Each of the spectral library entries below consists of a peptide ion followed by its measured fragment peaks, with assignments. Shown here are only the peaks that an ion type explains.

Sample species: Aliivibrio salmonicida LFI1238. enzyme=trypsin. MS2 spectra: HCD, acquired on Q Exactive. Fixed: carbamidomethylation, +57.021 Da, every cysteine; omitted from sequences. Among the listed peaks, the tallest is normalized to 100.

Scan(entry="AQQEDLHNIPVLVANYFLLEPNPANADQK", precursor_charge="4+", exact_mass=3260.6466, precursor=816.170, mz_values=[257.161,258.145,275.171,283.141,285.156,310.212,311.138,340.187,349.151,372.187,390.199,398.240,409.281,425.182,454.230,461.235,468.712,469.204,477.736,480.318,525.255,565.272,573.781,575.279,594.361,623.315,646.315,679.857,726.342,729.390,743.368,764.910,821.931,857.410,903.463,936.414,937.429,954.464,976.993,1021.506,1049.502,1065.496,1083.507,1196.589,1245.623,1309.676,1358.708,1457.772], intensity_values=[6.3,10.7,12.1,9.4,8.5,21.2,4.1,28.2,10.1,7.8,7.2,5.4,8.3,6.1,8.4,9.2,4.4,17.7,20.9,5.0,7.4,6.7,11.9,15.4,7.1,18.7,6.0,25.0,6.9,18.9,74.4,10.0,8.5,8.7,21.8,12.3,10.5,100.0,4.4,5.1,46.3,10.1,13.0,11.6,11.6,4.6,9.4,8.5], ion=["y2-H2O","y2-NH3","y2","int NPA","int VAN","int IPV","b3-NH3","int LEP","int ANY","y7 2+","y3","int LVAN","int PVLV","int NYF","int LEPN","y4","b8 2+","int PANAD","y9 2+","int PVLVA","b9 2+","b10-NH3 2+","b10 2+","y5","int PVLVAN","b11 2+","y6","b12 2+","y7-NH3","b13 2+","y7","b14 2+","b15 2+","y8","b16 2+","b8","y9-NH3","y9","b17 2+","a9","b9","y10-H2O","y10","y11","b11","y12","b12","b13"])
Reliability: near certain

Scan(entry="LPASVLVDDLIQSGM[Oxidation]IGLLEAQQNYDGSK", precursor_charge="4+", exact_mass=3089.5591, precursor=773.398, mz_values=[213.159,215.102,215.139,216.098,227.175,229.118,231.061,234.145,238.118,242.149,243.133,256.129,282.181,284.196,291.166,292.096,314.170,330.131,344.145,351.203,355.197,369.213,406.193,420.154,440.287,450.271,461.206,468.280,567.351,569.256,581.365,652.438,680.434,683.298,793.344,794.332,811.357,892.472,910.488,921.404,922.395,939.417,993.429,995.577,1005.562,1010.453,1023.569,1121.486,1122.475,1136.649,1139.494,1252.572,1333.737,1422.686], intensity_values=[22.4,10.3,16.9,9.4,5.7,8.5,5.9,5.9,12.9,19.3,22.6,11.2,12.2,5.4,54.8,18.2,5.0,8.8,12.1,9.5,11.6,9.2,29.8,12.2,9.2,18.6,11.4,40.2,21.3,29.5,25.3,4.9,22.8,56.4,12.6,27.0,37.2,14.9,100.0,4.8,25.3,19.9,9.4,13.7,16.6,51.1,58.8,8.5,15.5,16.6,55.4,25.0,12.9,26.5], ion=["int VL","int VD","int LE-CO","int QS","int LI","int DL","int DD","y2","int PAS-H2O","int IQ","int LE","int PAS","b3","int IGL","y3","int SGM[Oxidation]","int LEA","int VDD","int DDL","b4-H2O","int PASV","b4","y4","int QSGM[Oxidation]","a5","b5-H2O","y8-H2O 2+","b5","int PASVLV","y5","b6","a7","b7","y6","y7-H2O","y7-NH3","y7","b9-H2O","b9","y8-H2O","y8-NH3","y8","y9-NH3","a10","b10-H2O","y9","b10","y10-H2O","y10-NH3","b11","y10","y11","b13-H2O","y13"])
Reliability: near certain

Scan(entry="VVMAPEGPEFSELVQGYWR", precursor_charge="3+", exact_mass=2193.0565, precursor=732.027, mz_values=[155.081,158.092,159.092,169.097,171.149,175.119,185.165,186.087,187.071,189.087,199.071,199.108,199.144,200.139,203.085,213.160,215.139,217.082,217.097,227.103,228.134,231.116,235.108,243.134,284.124,298.140,302.153,330.166,330.185,344.172,349.151,361.198,373.227,374.171,401.221,431.193,510.220,524.262,564.256,581.284,657.288,692.315,709.341,808.410,897.424,910.435,921.494,1050.537,1057.504,1137.569,1273.576,1284.639,1510.734,1567.754], intensity_values=[8.4,8.4,26.1,7.3,65.5,45.3,13.0,5.9,4.4,5.2,12.2,18.2,80.3,6.3,7.4,7.6,9.3,16.5,5.2,37.6,12.7,6.0,7.9,6.9,38.3,5.6,12.9,9.1,38.4,26.2,6.6,29.0,7.7,9.3,20.7,5.2,27.7,13.9,4.9,97.5,16.7,21.0,100.0,78.6,8.4,13.1,34.6,17.8,7.3,29.1,8.8,14.6,5.8,10.6], ion=["int GP","y1-NH3","W immonium","int AP","a2","y1","int LV-CO","int QG","int EG","int SE-CO","int SE-H2O","int PE-CO","b2","int VQ-CO","int MA","int LV","int EL-CO","int SE","int FS-H2O","int PE","int VQ","int VM","int FS","int EL","int PEG","int APE","int VMA","int SEL","b3","y2-NH3","int QGY","y2","a4","int PEF","b4","int GPEF","int PEGPE","y3","y4-NH3","y4","int PEGPEF","y5-NH3","y5","y6","y15 2+","b9","y7","y8","b10","y9","b12","y10","y12","y13"])
Reliability: near certain